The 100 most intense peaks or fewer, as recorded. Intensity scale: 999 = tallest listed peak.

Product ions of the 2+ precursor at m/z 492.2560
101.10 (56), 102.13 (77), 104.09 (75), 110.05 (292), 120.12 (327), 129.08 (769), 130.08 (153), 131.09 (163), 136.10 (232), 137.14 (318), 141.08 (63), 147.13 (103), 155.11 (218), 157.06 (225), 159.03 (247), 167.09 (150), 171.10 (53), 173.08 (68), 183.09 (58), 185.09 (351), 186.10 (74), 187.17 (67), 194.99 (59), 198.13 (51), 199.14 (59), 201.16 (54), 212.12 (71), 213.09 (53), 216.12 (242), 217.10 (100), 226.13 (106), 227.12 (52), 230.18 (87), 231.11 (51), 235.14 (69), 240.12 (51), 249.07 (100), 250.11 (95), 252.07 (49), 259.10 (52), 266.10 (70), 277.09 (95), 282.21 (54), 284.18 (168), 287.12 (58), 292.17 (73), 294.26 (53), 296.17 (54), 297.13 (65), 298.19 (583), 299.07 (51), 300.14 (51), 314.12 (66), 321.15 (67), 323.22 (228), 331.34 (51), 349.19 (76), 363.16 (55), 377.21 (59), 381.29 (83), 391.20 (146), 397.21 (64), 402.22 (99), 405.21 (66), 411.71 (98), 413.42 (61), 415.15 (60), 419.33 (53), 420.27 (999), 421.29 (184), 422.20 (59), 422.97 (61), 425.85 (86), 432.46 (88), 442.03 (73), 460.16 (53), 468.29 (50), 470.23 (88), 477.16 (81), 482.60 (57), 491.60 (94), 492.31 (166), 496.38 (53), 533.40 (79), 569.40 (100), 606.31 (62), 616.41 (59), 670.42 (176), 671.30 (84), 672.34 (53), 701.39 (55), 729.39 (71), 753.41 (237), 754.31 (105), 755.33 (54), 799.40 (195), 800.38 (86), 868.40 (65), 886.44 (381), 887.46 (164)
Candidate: PSETVGDLR[Label:13C(6)15N(4)] [firm]
Mods: a heavy SILAC label on R9 | Theoretical neutral mass: 982.4959 Da | Intensity explained: 23% | Bond coverage: 5 of 8 | Protein match: Tether containing UBX domain for GLUT4 (ASPSCR1, Q9BZE9) | Species: Homo sapiens | Neutral mass: 982.497 Da
Peak annotations:
298.19	y2 +LR[Label:13C(6)15N(4)]
470.23	y4 +GD
569.40	y5 +V
670.42	y6 +T
886.44	y8 +SE
314.12	b3 +PSE
415.15	b4 +T
868.40	y8-18
296.17	b3-18
397.21	b4-18
157.06	a2
167.09	b2-18 or y1-18
185.09	y1 or b2
799.40	y7 or b8
671.30	y6 13C
887.46	y8 13C

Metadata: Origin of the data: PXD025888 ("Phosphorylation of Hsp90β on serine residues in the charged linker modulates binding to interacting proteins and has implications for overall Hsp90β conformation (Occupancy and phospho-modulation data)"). Sample from Homo sapiens. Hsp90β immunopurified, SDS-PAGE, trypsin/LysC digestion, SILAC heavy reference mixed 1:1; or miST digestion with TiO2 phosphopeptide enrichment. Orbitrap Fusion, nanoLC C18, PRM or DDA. The instrument in this experiment was Orbitrap Fusion. Fragment m/z values are accurate only to about 0.5.